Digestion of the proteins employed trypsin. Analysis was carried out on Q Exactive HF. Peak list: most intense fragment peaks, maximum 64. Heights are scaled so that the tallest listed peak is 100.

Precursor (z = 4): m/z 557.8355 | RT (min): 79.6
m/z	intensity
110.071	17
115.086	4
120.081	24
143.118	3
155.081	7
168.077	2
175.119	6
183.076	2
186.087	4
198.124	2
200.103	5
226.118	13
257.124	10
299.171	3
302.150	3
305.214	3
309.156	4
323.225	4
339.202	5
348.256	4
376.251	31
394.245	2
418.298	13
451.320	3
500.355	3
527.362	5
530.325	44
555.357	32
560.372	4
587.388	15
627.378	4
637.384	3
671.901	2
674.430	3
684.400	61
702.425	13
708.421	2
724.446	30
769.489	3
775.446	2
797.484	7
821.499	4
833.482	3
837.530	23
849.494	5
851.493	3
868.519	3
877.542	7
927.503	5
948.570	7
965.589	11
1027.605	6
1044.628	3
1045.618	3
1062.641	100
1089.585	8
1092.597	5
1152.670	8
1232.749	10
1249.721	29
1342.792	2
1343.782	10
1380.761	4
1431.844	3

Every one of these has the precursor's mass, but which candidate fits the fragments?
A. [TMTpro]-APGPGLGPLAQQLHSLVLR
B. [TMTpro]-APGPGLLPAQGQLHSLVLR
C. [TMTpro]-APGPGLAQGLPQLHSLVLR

Candidate C, [TMTpro]-APGPGLAQGLPQLHSLVLR.

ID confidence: secure, 99%
Assigned peaks: {"1062.641": "y9", "684.400": "b5", "530.325": "b3", "376.251": "b1", "724.446": "y6", "837.530": "y7", "110.071": "imm. H", "587.388": "y5", "226.118": "int. PQ", "965.589": "y8", "257.124": "int. AQG", "1232.749": "y11", "1343.782": "y12-NH3", "155.081": "int. PG", "797.484": "b6", "948.570": "y8-NH3", "1027.605": "b18++", "175.119": "y1", "200.103": "int. AQ", "339.202": "int. LPQ", "309.156": "int. PGPG", "186.087": "int. QG", "627.378": "b4", "348.256": "a1", "299.171": "int. QGL", "1044.628": "y9-H2O", "500.355": "y4", "1045.618": "y9-NH3", "868.519": "b7", "305.214": "tag ion", "1431.844": "y13", "769.489": "a6", "1342.792": "y12-H2O", "198.124": "int. PQ-CO", "671.901": "y12-H2O++"}